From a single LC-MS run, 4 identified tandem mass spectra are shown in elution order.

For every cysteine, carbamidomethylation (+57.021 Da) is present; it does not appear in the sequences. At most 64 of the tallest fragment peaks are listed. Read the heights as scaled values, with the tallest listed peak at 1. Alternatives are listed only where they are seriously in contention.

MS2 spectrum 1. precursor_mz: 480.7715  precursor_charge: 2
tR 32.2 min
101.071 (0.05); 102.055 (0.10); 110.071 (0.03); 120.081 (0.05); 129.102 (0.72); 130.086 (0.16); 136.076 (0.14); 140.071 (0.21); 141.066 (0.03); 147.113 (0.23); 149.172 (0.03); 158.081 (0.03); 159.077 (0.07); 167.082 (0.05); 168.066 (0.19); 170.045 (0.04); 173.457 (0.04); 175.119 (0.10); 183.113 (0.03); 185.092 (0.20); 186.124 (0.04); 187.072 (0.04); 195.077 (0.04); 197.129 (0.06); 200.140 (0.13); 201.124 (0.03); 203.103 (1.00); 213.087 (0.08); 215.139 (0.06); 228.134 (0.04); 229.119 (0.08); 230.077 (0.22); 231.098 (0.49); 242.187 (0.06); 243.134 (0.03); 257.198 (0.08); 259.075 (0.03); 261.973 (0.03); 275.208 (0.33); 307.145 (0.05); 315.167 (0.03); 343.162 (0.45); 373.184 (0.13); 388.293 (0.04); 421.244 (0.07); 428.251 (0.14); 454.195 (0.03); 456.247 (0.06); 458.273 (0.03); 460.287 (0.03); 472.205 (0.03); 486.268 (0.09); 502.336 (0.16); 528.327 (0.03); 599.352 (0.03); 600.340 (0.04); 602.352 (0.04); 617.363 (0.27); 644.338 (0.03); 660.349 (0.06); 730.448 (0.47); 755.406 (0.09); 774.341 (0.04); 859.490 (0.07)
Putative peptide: TEIDNIKK, firm, 99%
Elemental formula: C41H73N11O15
Cleavages seen: 7 of 7
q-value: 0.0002
Organism: Fusobacterium nucleatum
Peak assignments:
101.071 (0.05) "?"; 102.055 (0.10) "immonium E"; 110.071 (0.03) "?"; 120.081 (0.05) "?"; 129.102 (0.72) "y1-H2O"; 130.086 (0.16) "y1-NH3"; 136.076 (0.14) "?"; 140.071 (0.21) "?"; 141.066 (0.03) "?"; 147.113 (0.23) "y1"; 149.172 (0.03) "?"; 158.081 (0.03) "?"; 159.077 (0.07) "?"; 167.082 (0.05) "?"; 168.066 (0.19) "?"; 170.045 (0.04) "?"; 173.457 (0.04) "?"; 175.119 (0.10) "?"; 183.113 (0.03) "?"; 185.092 (0.20) "?"; 186.124 (0.04) "?"; 187.072 (0.04) "?"; 195.077 (0.04) "?"; 197.129 (0.06) "?"; 200.140 (0.13) "int(NI-CO)"; 201.124 (0.03) "int(ID-CO)"; 203.103 (1.00) "a2"; 213.087 (0.08) "b2-H2O"; 215.139 (0.06) "int(EI-CO)"; 228.134 (0.04) "int(NI)"; 229.119 (0.08) "int(ID)"; 230.077 (0.22) "int(DN)"; 231.098 (0.49) "b2"; 242.187 (0.06) "int(IK)"; 243.134 (0.03) "int(EI)"; 257.198 (0.08) "y2-H2O"; 259.075 (0.03) "?"; 261.973 (0.03) "?"; 275.208 (0.33) "y2"; 307.145 (0.05) "?"; 315.167 (0.03) "?"; 343.162 (0.45) "int(IDN)"; 373.184 (0.13) "?"; 388.293 (0.04) "y3"; 421.244 (0.07) "y7-H2O++"; 428.251 (0.14) "?"; 454.195 (0.03) "?"; 456.247 (0.06) "int(IDNI)"; 458.273 (0.03) "?"; 460.287 (0.03) "?"; 472.205 (0.03) "int(EIDN)"; 486.268 (0.09) "?"; 502.336 (0.16) "y4"; 528.327 (0.03) "?"; 599.352 (0.03) "y5-H2O"; 600.340 (0.04) "y5-NH3"; 602.352 (0.04) "?"; 617.363 (0.27) "y5"; 644.338 (0.03) "?"; 660.349 (0.06) "?"; 730.448 (0.47) "y6"; 755.406 (0.09) "?"; 774.341 (0.04) "?"; 859.490 (0.07) "y7"

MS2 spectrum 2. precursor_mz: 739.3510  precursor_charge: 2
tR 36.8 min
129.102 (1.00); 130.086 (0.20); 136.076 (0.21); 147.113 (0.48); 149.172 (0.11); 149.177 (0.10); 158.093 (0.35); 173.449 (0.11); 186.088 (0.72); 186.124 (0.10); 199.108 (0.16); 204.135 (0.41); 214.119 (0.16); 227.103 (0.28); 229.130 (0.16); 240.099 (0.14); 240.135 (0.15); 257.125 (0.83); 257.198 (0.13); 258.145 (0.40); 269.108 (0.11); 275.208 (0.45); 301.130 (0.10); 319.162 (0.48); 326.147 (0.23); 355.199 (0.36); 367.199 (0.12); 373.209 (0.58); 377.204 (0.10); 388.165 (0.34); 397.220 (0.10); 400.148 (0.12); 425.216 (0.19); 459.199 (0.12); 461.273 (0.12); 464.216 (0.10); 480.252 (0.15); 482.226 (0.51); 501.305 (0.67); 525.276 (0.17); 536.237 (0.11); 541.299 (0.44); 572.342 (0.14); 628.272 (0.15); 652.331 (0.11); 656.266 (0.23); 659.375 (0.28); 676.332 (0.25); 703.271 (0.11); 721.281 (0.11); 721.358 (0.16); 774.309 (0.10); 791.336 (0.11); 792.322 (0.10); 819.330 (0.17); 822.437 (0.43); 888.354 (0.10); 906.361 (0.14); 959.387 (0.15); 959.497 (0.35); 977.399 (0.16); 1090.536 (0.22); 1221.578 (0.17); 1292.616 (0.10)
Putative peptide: NAAMMHYSAPEKK, firm, 99%
Elemental formula: C63H100N18O19S2
Cleavages seen: 10 of 12
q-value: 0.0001
Organism: Fusobacterium nucleatum
Peak assignments:
129.102 (1.00) "y1-H2O"; 130.086 (0.20) "y1-NH3"; 136.076 (0.21) "immonium Y"; 147.113 (0.48) "y1"; 149.172 (0.11) "?"; 149.177 (0.10) "?"; 158.093 (0.35) "a2"; 173.449 (0.11) "?"; 186.088 (0.72) "b2"; 186.124 (0.10) "?"; 199.108 (0.16) "int(PE-CO)"; 204.135 (0.41) "?"; 214.119 (0.16) "?"; 227.103 (0.28) "int(PE)"; 229.130 (0.16) "a3"; 240.099 (0.14) "b3-NH3"; 240.135 (0.15) "int(EK-H2O)"; 257.125 (0.83) "b3"; 257.198 (0.13) "y2-H2O"; 258.145 (0.40) "int(EK)"; 269.108 (0.11) "int(MH)"; 275.208 (0.45) "y2"; 301.130 (0.10) "int(HY)"; 319.162 (0.48) "?"; 326.147 (0.23) "?"; 355.199 (0.36) "int(PEK)"; 367.199 (0.12) "?"; 373.209 (0.58) "?"; 377.204 (0.10) "?"; 388.165 (0.34) "b4"; 397.220 (0.10) "?"; 400.148 (0.12) "int(MMH)"; 425.216 (0.19) "?"; 459.199 (0.12) "int(HYSA)"; 461.273 (0.12) "?"; 464.216 (0.10) "?"; 480.252 (0.15) "y8++"; 482.226 (0.51) "?"; 501.305 (0.67) "y4"; 525.276 (0.17) "?"; 536.237 (0.11) "?"; 541.299 (0.44) "?"; 572.342 (0.14) "y5"; 628.272 (0.15) "a6"; 652.331 (0.11) "?"; 656.266 (0.23) "b6"; 659.375 (0.28) "y6"; 676.332 (0.25) "?"; 703.271 (0.11) "?"; 721.281 (0.11) "?"; 721.358 (0.16) "?"; 774.309 (0.10) "?"; 791.336 (0.11) "a7"; 792.322 (0.10) "?"; 819.330 (0.17) "b7"; 822.437 (0.43) "y7"; 888.354 (0.10) "b8-H2O"; 906.361 (0.14) "b8"; 959.387 (0.15) "b9-H2O"; 959.497 (0.35) "y8"; 977.399 (0.16) "b9"; 1090.536 (0.22) "y9"; 1221.578 (0.17) "y10"; 1292.616 (0.10) "y11"

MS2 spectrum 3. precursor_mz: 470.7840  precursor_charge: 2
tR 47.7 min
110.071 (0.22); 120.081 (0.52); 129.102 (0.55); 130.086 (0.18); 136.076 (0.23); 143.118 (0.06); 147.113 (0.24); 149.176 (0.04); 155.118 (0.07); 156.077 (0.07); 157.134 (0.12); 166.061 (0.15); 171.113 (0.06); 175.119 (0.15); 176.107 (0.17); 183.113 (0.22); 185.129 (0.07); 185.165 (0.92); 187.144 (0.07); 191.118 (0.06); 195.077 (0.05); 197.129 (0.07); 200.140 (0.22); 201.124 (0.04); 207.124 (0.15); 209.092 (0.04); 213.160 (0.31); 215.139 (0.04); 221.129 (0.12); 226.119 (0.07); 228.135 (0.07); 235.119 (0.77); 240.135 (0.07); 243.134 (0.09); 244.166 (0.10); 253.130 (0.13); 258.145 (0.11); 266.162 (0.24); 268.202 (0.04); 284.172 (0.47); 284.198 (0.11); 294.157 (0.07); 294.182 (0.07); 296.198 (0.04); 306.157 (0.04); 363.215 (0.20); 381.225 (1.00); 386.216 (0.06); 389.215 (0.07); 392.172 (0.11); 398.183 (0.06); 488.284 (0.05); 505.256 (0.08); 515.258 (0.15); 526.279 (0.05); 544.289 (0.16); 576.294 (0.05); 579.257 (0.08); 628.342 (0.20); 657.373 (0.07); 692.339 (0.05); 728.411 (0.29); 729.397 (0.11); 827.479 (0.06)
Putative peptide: IVAIYPHK, firm, 99%
Elemental formula: C46H73N11O10
Cleavages seen: 7 of 7
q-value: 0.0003
Organism: Fusobacterium nucleatum
Peak assignments:
110.071 (0.22) "immonium H"; 120.081 (0.52) "?"; 129.102 (0.55) "y1-H2O"; 130.086 (0.18) "y1-NH3"; 136.076 (0.23) "immonium Y"; 143.118 (0.06) "int(VA-CO)"; 147.113 (0.24) "y1"; 149.176 (0.04) "?"; 155.118 (0.07) "?"; 156.077 (0.07) "?"; 157.134 (0.12) "int(AI-CO)"; 166.061 (0.15) "?"; 171.113 (0.06) "int(VA)"; 175.119 (0.15) "?"; 176.107 (0.17) "?"; 183.113 (0.22) "?"; 185.129 (0.07) "int(AI)"; 185.165 (0.92) "a2"; 187.144 (0.07) "?"; 191.118 (0.06) "?"; 195.077 (0.05) "?"; 197.129 (0.07) "?"; 200.140 (0.22) "?"; 201.124 (0.04) "?"; 207.124 (0.15) "int(PH-CO)"; 209.092 (0.04) "?"; 213.160 (0.31) "b2"; 215.139 (0.04) "?"; 221.129 (0.12) "?"; 226.119 (0.07) "?"; 228.135 (0.07) "?"; 235.119 (0.77) "int(PH)"; 240.135 (0.07) "?"; 243.134 (0.09) "?"; 244.166 (0.10) "?"; 253.130 (0.13) "?"; 258.145 (0.11) "?"; 266.162 (0.24) "y2-H2O"; 268.202 (0.04) "?"; 284.172 (0.47) "y2"; 284.198 (0.11) "b3"; 294.157 (0.07) "?"; 294.182 (0.07) "?"; 296.198 (0.04) "?"; 306.157 (0.04) "?"; 363.215 (0.20) "y3-H2O"; 381.225 (1.00) "y3"; 386.216 (0.06) "?"; 389.215 (0.07) "?"; 392.172 (0.11) "?"; 398.183 (0.06) "int(YPH)"; 488.284 (0.05) "?"; 505.256 (0.08) "?"; 515.258 (0.15) "?"; 526.279 (0.05) "y4-H2O"; 544.289 (0.16) "y4"; 576.294 (0.05) "?"; 579.257 (0.08) "?"; 628.342 (0.20) "?"; 657.373 (0.07) "y5"; 692.339 (0.05) "?"; 728.411 (0.29) "y6"; 729.397 (0.11) "?"; 827.479 (0.06) "y7"

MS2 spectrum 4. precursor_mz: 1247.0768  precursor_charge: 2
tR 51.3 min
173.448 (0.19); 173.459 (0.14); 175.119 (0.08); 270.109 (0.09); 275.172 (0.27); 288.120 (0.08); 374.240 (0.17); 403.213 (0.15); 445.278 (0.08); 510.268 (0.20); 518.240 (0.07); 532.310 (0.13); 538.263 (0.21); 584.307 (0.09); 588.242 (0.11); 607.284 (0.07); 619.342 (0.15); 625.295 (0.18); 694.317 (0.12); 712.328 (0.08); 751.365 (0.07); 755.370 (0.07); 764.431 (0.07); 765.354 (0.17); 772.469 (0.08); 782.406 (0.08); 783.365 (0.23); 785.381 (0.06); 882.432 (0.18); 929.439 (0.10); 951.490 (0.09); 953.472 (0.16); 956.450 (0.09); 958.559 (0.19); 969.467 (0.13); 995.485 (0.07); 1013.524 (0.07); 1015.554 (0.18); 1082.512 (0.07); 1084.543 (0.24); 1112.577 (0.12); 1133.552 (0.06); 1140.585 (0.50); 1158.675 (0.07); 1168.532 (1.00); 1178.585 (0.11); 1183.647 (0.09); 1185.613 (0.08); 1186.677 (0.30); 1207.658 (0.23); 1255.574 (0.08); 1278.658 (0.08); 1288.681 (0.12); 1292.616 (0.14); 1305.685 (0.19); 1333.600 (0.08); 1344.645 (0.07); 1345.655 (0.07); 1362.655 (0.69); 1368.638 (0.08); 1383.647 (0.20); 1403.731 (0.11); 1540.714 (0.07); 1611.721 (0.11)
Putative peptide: ASELHSSAVGADNTAEGNYSSAVGAK, firm, 99%
Elemental formula: C102H161N31O42
Cleavages seen: 15 of 25
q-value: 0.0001
Organism: Fusobacterium nucleatum
Peak assignments:
173.448 (0.19) "?"; 173.459 (0.14) "?"; 175.119 (0.08) "?"; 270.109 (0.09) "b3-H2O"; 275.172 (0.27) "y3"; 288.120 (0.08) "b3"; 374.240 (0.17) "y4"; 403.213 (0.15) "?"; 445.278 (0.08) "y5"; 510.268 (0.20) "a5"; 518.240 (0.07) "?"; 532.310 (0.13) "y6"; 538.263 (0.21) "b5"; 584.307 (0.09) "?"; 588.242 (0.11) "?"; 607.284 (0.07) "b6-H2O"; 619.342 (0.15) "y7"; 625.295 (0.18) "b6"; 694.317 (0.12) "b7-H2O"; 712.328 (0.08) "b7"; 751.365 (0.07) "?"; 755.370 (0.07) "a8"; 764.431 (0.07) "?"; 765.354 (0.17) "b8-H2O"; 772.469 (0.08) "?"; 782.406 (0.08) "y8"; 783.365 (0.23) "b8"; 785.381 (0.06) "?"; 882.432 (0.18) "b9"; 929.439 (0.10) "?"; 951.490 (0.09) "?"; 953.472 (0.16) "y10"; 956.450 (0.09) "?"; 958.559 (0.19) "?"; 969.467 (0.13) "?"; 995.485 (0.07) "?"; 1013.524 (0.07) "?"; 1015.554 (0.18) "?"; 1082.512 (0.07) "y11"; 1084.543 (0.24) "?"; 1112.577 (0.12) "?"; 1133.552 (0.06) "?"; 1140.585 (0.50) "?"; 1158.675 (0.07) "?"; 1168.532 (1.00) "?"; 1178.585 (0.11) "?"; 1183.647 (0.09) "?"; 1185.613 (0.08) "?"; 1186.677 (0.30) "?"; 1207.658 (0.23) "?"; 1255.574 (0.08) "?"; 1278.658 (0.08) "?"; 1288.681 (0.12) "?"; 1292.616 (0.14) "?"; 1305.685 (0.19) "?"; 1333.600 (0.08) "?"; 1344.645 (0.07) "?"; 1345.655 (0.07) "?"; 1362.655 (0.69) "?"; 1368.638 (0.08) "y14"; 1383.647 (0.20) "?"; 1403.731 (0.11) "?"; 1540.714 (0.07) "?"; 1611.721 (0.11) "y17"

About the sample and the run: Taxon: Fusobacterium nucleatum subsp. nucleatum ATCC 23726. Gel band excision with in-gel trypsin digestion, or reduction/alkylation, acetone precipitation, Lys-C/trypsin digestion of total protein; nanoLC-MS/MS on Orbitrap Fusion ETD with EASY-nLC 1000; MaxQuant label-free quantification. Sample conditions: strain: ATCC 23726; material: cells; genome: NZ_CP028109.1. The digest was prepared with trypsin. These are HCD spectra acquired on Orbitrap Fusion.